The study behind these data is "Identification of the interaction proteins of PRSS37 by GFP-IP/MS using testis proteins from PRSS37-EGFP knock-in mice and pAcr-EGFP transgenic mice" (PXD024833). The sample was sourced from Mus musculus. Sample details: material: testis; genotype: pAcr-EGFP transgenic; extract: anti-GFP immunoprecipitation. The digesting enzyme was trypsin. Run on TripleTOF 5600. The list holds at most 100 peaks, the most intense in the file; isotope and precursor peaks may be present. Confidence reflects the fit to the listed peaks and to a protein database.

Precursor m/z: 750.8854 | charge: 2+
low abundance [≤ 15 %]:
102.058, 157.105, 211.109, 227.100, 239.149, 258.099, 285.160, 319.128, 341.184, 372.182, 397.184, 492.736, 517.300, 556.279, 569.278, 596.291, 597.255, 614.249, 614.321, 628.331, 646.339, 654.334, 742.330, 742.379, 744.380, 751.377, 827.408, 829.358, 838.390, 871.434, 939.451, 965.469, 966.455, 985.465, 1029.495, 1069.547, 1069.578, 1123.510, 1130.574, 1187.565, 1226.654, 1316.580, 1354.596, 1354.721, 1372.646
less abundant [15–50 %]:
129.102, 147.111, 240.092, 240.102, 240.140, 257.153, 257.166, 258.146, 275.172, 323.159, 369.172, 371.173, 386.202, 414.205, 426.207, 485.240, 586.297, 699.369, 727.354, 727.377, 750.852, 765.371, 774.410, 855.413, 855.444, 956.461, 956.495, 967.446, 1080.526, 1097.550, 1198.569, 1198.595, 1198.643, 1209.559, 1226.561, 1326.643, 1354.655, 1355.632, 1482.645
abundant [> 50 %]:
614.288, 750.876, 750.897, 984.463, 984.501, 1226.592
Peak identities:
- 984.463: b8
- 614.288: b5
- 1226.592: b10
- 258.146: y2-NH3
- 1097.550: b9
- 386.202: y3-H2O
- 129.102: y1-H2O
- 967.446: b8-NH3
- 727.377: b6
- 855.444: b7
- 1354.655: b11
- 1209.559: b10-NH3
- 1326.643: y11-H2O
- 275.172: y2
- 257.166: a2
- 414.205: b3
- 485.240: b4
- 1080.526: b9-NH3
- 1198.595: y10-H2O
- 586.297: a5
- 147.111: y1
- 774.410: y6
- 742.379: p-NH3 2+
- 838.390: b7-NH3
- 1069.547: y9-H2O
- 397.184: b3-NH3
- 492.736: b8 2+
- 646.339: y5
- 985.465: b8 isotope
- 517.300: y4
- 596.291: b5-H2O
- 966.455: b8-H2O
- 597.255: b5-NH3
- 628.331: y5-H2O
ID: RQEAELQELEQK, almost certain
Monoisotopic mass: 1499.7580 Da; Matched intensity: 45%; Backbone bonds with an ion: 9 of 11; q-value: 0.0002; Organism: Mus musculus; Residues whose order the peaks leave open: R1-E3